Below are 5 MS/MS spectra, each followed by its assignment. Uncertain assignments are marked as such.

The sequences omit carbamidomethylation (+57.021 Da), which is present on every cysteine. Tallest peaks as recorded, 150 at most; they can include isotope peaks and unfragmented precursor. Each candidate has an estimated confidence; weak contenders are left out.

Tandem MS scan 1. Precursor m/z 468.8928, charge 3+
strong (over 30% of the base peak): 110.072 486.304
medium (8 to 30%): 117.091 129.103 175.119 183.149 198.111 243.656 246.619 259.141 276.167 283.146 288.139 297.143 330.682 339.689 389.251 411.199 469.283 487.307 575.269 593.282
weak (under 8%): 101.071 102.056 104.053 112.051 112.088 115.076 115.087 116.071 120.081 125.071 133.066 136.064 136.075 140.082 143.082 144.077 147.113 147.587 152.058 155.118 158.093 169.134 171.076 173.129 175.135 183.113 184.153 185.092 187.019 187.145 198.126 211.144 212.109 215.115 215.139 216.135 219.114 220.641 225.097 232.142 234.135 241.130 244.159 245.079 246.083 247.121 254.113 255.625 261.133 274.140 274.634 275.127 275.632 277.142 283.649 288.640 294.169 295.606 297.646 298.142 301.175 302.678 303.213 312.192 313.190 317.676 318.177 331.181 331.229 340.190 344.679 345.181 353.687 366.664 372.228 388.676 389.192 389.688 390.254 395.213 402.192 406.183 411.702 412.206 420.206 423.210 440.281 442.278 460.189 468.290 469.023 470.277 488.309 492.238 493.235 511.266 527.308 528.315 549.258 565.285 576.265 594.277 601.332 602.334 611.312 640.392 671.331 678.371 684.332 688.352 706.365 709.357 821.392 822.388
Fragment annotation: y1+ 175.12 | y2+ 276.17 | y3+ 389.25 | y4+ 486.30 | y4++ 243.66 | y5+ 601.33 | b2+ 294.17 | b2++ 147.59 | b3+ 423.21 | b3++ 212.11 | b4++ 295.61 | b7++ 460.19 | y1-NH3+ 158.09 | y2-NH3+ 259.14 | y3-NH3+ 372.23 | y4-H2O+ 468.29 | b2-NH3+ 277.14 | b3-NH3+ 406.18 | b4-H3PO4++ 246.62 | b5-H3PO4+ 593.28 | b5-H3PO4++ 297.14 | b6-H3PO4+ 706.37 | b6-H3PO4++ 353.69 | b7-H3PO4+ 821.39 | b7-H3PO4++ 411.20 | a3+ 395.21 | int. PL-CO 183.15 | int. TL-CO 187.15 | int. PL 211.14 | int. TL 215.14 | int. PLT 312.19 | imm. E 102.06 | imm. H 110.07 | imm. R-NH3 112.09 | int. PL-CO iso1 184.15 | y4++ iso1 244.16 | b4-H3PO4++ iso1 247.12 | b5-H3PO4++ iso1 297.65 | y3+ iso1 390.25 | b7-H3PO4++ iso1 411.70 | b7-H3PO4++ iso2 412.21 | y4+ iso1 487.31 | y4+ iso2 488.31 | y5+ iso1 602.33 | b7-H3PO4+ iso1 822.39
Match: HRES[+79.9663]TLDPLTR (medium, 80%) / HREST[+79.9663]LDPLTR (very low, 15%)
Source protein: Vacuolar membrane PQ loop repeat protein (gpr-6, Q1K6E4)
Location: 164-174
Measured neutral mass: 1403.657 Da

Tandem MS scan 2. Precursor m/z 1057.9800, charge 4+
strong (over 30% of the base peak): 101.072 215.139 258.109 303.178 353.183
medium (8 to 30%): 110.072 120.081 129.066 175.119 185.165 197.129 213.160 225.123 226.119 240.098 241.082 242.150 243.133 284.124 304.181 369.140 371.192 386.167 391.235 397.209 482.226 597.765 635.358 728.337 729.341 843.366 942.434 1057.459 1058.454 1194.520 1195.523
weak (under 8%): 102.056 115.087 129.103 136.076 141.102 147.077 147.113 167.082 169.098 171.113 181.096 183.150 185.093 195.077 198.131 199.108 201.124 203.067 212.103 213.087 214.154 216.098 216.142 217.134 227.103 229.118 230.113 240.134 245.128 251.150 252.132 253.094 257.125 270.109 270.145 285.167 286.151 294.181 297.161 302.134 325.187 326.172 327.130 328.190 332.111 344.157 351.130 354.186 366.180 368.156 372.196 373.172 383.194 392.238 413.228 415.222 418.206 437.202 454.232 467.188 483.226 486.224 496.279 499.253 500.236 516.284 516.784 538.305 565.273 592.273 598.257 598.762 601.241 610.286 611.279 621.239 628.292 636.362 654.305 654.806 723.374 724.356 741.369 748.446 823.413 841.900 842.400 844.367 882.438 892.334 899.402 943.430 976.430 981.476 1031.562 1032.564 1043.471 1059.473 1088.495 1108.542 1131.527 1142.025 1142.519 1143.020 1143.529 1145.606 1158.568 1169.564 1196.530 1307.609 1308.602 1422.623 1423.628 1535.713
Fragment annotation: y1+ 175.12 | y2+ 303.18 | y3+ 418.21 | y4+ 565.27 | y5+ 728.34 | y6+ 843.37 | y7+ 942.43 | y9+ 1194.52 | y9++ 597.77 | y10+ 1307.61 | y10++ 654.31 | y11+ 1422.62 | y12+ 1535.71 | y13++ 841.90 | y14++ 899.40 | y19++ 1142.03 | b2+ 243.13 | b3+ 371.19 | b4+ 500.24 | b5+ 628.29 | b6+ 741.37 | y2-H2O+ 285.17 | y2-NH3+ 286.15 | b2-H2O+ 225.12 | b3-H2O+ 353.18 | b4-H2O+ 482.23 | b5-H2O+ 610.29 | b6-H2O+ 723.37 | b6-NH3+ 724.36 | a1+ 102.06 | a2+ 215.14 | int. PT-CO 171.11 | int. PT-H2O 181.10 | int. PT 199.11 | int. LD-CO 201.12 | int. LQ-CO 214.15 | int. SQ 216.10 | int. PE 227.10 | int. LD 229.12 | int. QE-CO 230.11 | int. QE-H2O 240.10 | int. LQ 242.15 | int. LH 251.15 | int. HD 253.09 | int. QQ 257.13 | int. QE 258.11 | int. PTA 270.15 | int. TDD 332.11 | int. SQQ 344.16 | int. DLH 366.18 | int. QEQ-H2O 368.16 | int. QEQ 386.17 | int. HDVD 467.19 | int. PTATD 486.22 | int. LQEQ 499.25 | imm. Q 101.07 | imm. H 110.07 | imm. F 120.08 | imm. Y 136.08 | a2+ iso1 216.14 | y2+ iso1 304.18 | b3-H2O+ iso1 354.19 | b3+ iso1 372.20 | b4-H2O+ iso1 483.23 | y10++ iso1 654.81 | y5+ iso1 729.34 | y13++ iso1 842.40 | y6+ iso1 844.37 | y7+ iso1 943.43 | y19++ iso1 1142.52 | y19++ iso2 1143.02 | y19++ iso3 1143.53 | y9+ iso1 1195.52 | y9+ iso2 1196.53 | y10+ iso1 1308.60 | y11+ iso1 1423.63
Match: ELQEQIESQQIARS[+79.9663]PEPTATDDFLDLHDVDYFDQR (medium, 65%) / ELQEQIES[+79.9663]QQIARSPEPTATDDFLDLHDVDYFDQR (very low, 25%)
Source protein: Involucrin repeat protein (NCU02793, V5IRA6)
Location: 10401-10435
Measured neutral mass: 4227.891 Da

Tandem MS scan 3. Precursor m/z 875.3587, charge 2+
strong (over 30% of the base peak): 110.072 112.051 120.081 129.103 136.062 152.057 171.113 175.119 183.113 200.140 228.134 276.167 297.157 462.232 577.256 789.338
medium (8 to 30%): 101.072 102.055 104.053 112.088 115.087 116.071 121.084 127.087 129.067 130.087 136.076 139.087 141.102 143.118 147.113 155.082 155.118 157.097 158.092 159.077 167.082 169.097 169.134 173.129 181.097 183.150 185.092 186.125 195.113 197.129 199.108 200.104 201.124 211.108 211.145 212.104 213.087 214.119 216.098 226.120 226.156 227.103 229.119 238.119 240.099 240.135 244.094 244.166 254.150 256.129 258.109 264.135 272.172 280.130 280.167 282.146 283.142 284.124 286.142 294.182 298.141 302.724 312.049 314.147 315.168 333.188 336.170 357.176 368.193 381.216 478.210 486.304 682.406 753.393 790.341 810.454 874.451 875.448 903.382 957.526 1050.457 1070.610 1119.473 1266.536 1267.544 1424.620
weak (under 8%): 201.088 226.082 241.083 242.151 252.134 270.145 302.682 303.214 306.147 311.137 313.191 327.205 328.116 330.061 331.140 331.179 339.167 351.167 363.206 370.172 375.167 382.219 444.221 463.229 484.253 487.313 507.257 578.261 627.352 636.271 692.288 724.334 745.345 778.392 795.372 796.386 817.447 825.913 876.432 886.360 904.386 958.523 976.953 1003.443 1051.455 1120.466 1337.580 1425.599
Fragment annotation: y1+ 175.12 | y2+ 276.17 | y3+ 333.19 | y4+ 462.23 | y5+ 577.26 | y6+ 692.29 | y7+ 789.34 | y8+ 903.38 | y9+ 1050.46 | b2+ 228.13 | b3+ 315.17 | y1-NH3+ 158.09 | y4-H2O+ 444.22 | y8-NH3+ 886.36 | y10-H3PO4+ 1119.47 | y11-H3PO4+ 1266.54 | y12-H3PO4+ 1337.58 | y13-H3PO4+ 1424.62 | b2-NH3+ 211.11 | b3-H2O+ 297.16 | b3-NH3+ 298.14 | b4-H2O+ 368.19 | a2+ 200.14 | int. SAF 306.15 | int. PDD 328.12 | imm. E 102.06 | imm. R-NH3 112.09 | imm. F 120.08 | imm. F iso1 121.08 | y5+ iso1 578.26 | y7+ iso1 790.34 | y8+ iso1 904.39 | y9+ iso1 1051.46 | y11-H3PO4+ iso1 1267.54
Match: NLSAFS[+79.9663]FNPDDEGTR (high, 99%)
Modifications: phosphorylation on S6
Chemical formula: C71H105N20O30P
Source protein: Cep57 centrosome microtubule-binding domain-containing protein (NCU03225, Q7SGU4)
Location: 57-71
Measured neutral mass: 1748.703 Da

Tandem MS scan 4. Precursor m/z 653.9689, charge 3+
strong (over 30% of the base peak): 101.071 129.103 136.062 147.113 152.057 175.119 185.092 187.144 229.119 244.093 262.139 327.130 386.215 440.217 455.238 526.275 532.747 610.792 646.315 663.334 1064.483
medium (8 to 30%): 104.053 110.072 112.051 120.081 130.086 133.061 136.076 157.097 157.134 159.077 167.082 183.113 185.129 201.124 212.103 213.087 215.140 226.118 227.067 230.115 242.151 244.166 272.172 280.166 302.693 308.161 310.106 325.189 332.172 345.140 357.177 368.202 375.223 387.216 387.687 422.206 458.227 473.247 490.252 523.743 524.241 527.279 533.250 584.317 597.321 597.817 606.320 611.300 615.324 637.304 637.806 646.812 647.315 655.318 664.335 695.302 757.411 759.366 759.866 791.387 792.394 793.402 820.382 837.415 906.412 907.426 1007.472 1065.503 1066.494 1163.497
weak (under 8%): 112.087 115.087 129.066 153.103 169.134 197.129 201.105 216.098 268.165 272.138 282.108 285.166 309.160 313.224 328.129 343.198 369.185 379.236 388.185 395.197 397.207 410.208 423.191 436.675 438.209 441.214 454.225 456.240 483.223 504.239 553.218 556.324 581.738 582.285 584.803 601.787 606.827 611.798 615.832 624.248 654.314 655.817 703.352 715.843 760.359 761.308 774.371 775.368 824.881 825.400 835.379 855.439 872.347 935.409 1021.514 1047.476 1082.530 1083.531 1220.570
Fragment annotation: y1+ 175.12 | y3+ 386.22 | y4+ 553.22 | y5+ 624.25 | y6+ 761.31 | y10++ 581.74 | y13++ 695.30 | b2+ 229.12 | b3+ 357.18 | b4+ 458.23 | y2-NH3+ 272.14 | y3-NH3+ 369.19 | y4-H3PO4+ 455.24 | y5-H3PO4+ 526.28 | y6-H3PO4+ 663.33 | y6-H3PO4++ 332.17 | y7-H3PO4+ 791.39 | y7-NH3+ 872.35 | y7-NH3++ 436.68 | y8-H3PO4+ 906.41 | y9-H3PO4+ 1007.47 | y9-H3PO4++ 504.24 | y10-H3PO4+ 1064.48 | y10-H3PO4++ 532.75 | y11-H3PO4++ 582.29 | y12-H3PO4+ 1220.57 | y12-H3PO4++ 610.79 | y13-H3PO4++ 646.32 | b4-H2O+ 440.22 | a2+ 201.12 | int. LAG 242.15 | int. QTL-H2O 325.19 | int. DQT-H2O 327.13 | int. QTL 343.20 | int. DQT 345.14 | imm. Q 101.07 | imm. H 110.07 | imm. R-NH3 112.09 | y3+ iso1 387.22 | y4-H3PO4+ iso1 456.24 | y5-H3PO4+ iso1 527.28 | y10-H3PO4++ iso1 533.25 | y13-H3PO4++ iso1 646.81 | y13-H3PO4++ iso2 647.32 | y6-H3PO4+ iso1 664.34 | y7-H3PO4+ iso1 792.39
Match: IDQTLAGVGTDQHAS[+79.9663]PNR (high, 99%)
Modifications: phosphorylation on S15
Chemical formula: C77H127N26O32P
Source protein: CCAAT-box-binding transcription factor (NCU09894, Q7S205)
Location: 75-92
Measured neutral mass: 1958.885 Da

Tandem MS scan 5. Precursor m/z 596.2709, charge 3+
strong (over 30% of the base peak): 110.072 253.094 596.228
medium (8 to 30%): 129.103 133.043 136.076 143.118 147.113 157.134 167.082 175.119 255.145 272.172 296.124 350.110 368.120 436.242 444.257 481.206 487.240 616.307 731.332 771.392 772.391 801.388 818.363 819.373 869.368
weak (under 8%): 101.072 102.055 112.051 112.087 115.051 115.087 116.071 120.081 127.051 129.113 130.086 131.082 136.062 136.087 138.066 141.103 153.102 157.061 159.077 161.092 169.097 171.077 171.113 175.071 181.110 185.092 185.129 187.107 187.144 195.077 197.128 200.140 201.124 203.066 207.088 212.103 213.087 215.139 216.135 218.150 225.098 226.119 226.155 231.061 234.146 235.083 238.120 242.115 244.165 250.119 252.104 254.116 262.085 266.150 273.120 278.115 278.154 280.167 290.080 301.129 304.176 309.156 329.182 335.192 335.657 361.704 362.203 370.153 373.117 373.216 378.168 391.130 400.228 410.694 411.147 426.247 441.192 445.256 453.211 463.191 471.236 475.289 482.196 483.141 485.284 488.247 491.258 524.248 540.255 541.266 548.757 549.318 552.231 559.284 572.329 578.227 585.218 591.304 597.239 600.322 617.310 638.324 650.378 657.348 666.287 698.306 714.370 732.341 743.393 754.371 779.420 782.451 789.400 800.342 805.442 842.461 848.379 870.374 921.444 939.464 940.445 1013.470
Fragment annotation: y1+ 147.11 | y2+ 234.15 | y3+ 335.19 | y4+ 436.24 | y5+ 549.32 | y6+ 650.38 | y7+ 779.42 | y8+ 939.46 | b2+ 171.11 | b4+ 471.24 | b7+ 848.38 | y1-H2O+ 129.10 | y1-NH3+ 130.09 | y2-H2O+ 216.14 | y8-H2O+ 921.44 | y13-NH3++ 800.34 | b2-H2O+ 153.10 | b5-H3PO4+ 540.26 | a2+ 143.12 | int. CET-H2O 373.12 | int. CET 391.13 | imm. E 102.06 | imm. H 110.07 | imm. C(cam) 133.04 | imm. Y 136.08
Match: VAYHS[+79.9663]PLCETITTSK (fairly high, 85%)
Modifications: phosphorylation on S5
Chemical formula: C74H120N19O28PS
Source protein: Glucan 1, 4-alpha-glucosidase (NCU01509, F5HD64)
Location: 249-263
Measured neutral mass: 1785.791 Da
Probable second peptide in the scan: RFS[+79.9663]NLGGGVSDGDATPR, 3+, precursor 595.94. Ions: y1+ 175.12 | y2+ 272.17 | b2+ 304.18 | y4+ 444.26 | y5+ 559.28 | b4+ 585.22 | y6+ 616.31 | b5+ 698.31 | y7+ 731.33 | y8+ 818.36 | b8+ 869.37

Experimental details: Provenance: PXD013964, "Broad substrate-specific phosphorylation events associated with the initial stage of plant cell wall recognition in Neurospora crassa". Source organism: Neurospora crassa. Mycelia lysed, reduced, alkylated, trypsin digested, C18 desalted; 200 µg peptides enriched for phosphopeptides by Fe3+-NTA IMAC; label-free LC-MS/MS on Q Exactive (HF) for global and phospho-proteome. Proteins were cut into peptides with trypsin.